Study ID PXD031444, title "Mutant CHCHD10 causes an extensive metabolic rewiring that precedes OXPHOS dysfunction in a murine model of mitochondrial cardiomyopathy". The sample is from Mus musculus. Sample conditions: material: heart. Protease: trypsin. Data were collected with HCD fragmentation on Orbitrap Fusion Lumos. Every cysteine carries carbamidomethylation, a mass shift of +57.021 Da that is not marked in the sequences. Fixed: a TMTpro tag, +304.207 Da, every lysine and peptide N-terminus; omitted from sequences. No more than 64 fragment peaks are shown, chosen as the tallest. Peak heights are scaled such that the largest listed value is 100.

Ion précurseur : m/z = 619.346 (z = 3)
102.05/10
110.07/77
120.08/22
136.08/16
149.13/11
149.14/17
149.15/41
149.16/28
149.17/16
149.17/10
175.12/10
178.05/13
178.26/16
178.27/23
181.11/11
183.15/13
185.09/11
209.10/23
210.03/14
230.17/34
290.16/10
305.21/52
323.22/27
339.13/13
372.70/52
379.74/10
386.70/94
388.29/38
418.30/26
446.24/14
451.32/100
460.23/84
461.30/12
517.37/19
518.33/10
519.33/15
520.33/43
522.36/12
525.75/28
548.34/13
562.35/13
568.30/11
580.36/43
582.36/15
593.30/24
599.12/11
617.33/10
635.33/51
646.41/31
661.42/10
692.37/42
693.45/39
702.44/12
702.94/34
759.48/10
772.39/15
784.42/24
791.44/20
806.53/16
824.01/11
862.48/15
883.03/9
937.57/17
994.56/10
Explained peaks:
- 451.32: y1+ +K
- 580.36: y2+ +E
- 693.45: y3+ +L
- 806.53: y4+ +I
- 937.57: y5+ +M
- 635.33: b3+ +DNT
- 772.39: b4+ +H
- 386.70: b4++
- 460.23: b5++ +F
- 525.75: b6++ +M
- 562.35: y2-H2O+
- 617.33: b3-H2O+
- 102.05: immonium E
- 110.07: immonium H
- 120.08: immonium F
- 305.21: intact tag
Top hit: DNTHFMILEK (99%)
Modifications: only the fixed ones
Chemical formula: C71[13C]14H136N16[15N]4O23S
Monoisotopic mass: 1855.0159 Da
Intensity explained: 43%
Bonds covered: 7 of 9
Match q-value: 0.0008
Protein: Lipid transferase CIDEA (Cidea, O70302)
Protein positions: 95-104
Order not shown by the fragments: D1-T3